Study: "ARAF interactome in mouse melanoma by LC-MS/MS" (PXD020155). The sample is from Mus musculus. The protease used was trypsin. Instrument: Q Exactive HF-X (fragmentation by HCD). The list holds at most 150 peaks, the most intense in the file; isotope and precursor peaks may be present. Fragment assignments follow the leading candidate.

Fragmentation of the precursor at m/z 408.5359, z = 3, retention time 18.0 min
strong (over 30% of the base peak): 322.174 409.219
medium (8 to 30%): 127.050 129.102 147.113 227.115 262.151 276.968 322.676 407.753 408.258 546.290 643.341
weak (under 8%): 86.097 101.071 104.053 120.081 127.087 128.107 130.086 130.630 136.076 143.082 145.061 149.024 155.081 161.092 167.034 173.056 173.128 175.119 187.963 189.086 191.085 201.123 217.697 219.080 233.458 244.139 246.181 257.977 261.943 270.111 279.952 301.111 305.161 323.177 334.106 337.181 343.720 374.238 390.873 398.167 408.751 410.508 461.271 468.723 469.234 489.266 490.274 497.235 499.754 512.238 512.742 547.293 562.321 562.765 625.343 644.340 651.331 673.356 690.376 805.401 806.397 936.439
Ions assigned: y(1) 147.113, y(4) 461.271, y(5) 562.321, y(6) 690.376, y(7) 805.401, y(8) 936.439, y(8)++ 468.723, y(9)++ 512.238, y(10)++ 562.765, b(2) 201.123, y(1)-H2O 129.102, y(1)-NH3 130.086, y(6)-NH3 673.356, y(6)-NH3++ 337.181, a(2) 173.128, Q immonium 101.071, M immonium 104.053, y(9)++ isotope 512.742, y(7) isotope 806.397
Suggested sequence: VTSMDQTAKDK, fairly confident, 90%
PTMs: none
Formula: C49H86N14O20S
Precursor mass error: -0.4 ppm
Bond coverage: 8 of 10
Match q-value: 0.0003
Protein: TEA domain family member 1 (Tead1, F6QIG2)
Location: 132-142
Species: Mus musculus